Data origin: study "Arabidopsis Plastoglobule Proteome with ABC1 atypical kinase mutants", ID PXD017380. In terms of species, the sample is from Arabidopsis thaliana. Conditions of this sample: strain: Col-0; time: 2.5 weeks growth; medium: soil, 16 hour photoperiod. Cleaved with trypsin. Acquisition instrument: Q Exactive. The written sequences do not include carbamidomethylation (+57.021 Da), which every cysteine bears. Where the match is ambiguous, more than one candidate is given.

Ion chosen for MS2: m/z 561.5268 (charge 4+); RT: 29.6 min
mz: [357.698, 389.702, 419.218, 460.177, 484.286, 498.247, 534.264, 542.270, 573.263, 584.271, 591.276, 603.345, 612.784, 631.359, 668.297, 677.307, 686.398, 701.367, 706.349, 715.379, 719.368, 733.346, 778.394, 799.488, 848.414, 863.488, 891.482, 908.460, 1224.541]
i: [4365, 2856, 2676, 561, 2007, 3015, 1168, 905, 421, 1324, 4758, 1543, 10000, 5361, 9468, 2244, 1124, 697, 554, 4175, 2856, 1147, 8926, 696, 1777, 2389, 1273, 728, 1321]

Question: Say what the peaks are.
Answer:
m/z 419.22: y5
m/z 591.28: y7 +GN[Deamidated]
m/z 719.37: y8 +K
m/z 848.41: y9 +E
m/z 498.25: y10 2+ +F
m/z 584.27: y12 2+ +GD
m/z 1224.54: y13 +G
m/z 612.78: y13 2+
m/z 733.35: y15 2+ +IQ
m/z 484.29: b4
m/z 631.36: b5 +F
m/z 778.39: b6 +M[Oxidation]
m/z 389.70: b6 2+
m/z 891.48: b7 +I
m/z 573.26: y7-H2O
m/z 701.37: y8-H2O
m/z 668.30: y14-NH3 2+
m/z 863.49: a7

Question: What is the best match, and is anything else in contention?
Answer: VIRDFM[Oxidation]IQGGDFEKGN[Deamidated]GTGGK
Certainty: very likely

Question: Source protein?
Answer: Photosynthetic NDH subunit of lumenal location 5, chloroplastic (PNSL5, Q9ASS6), residues 145 to 165.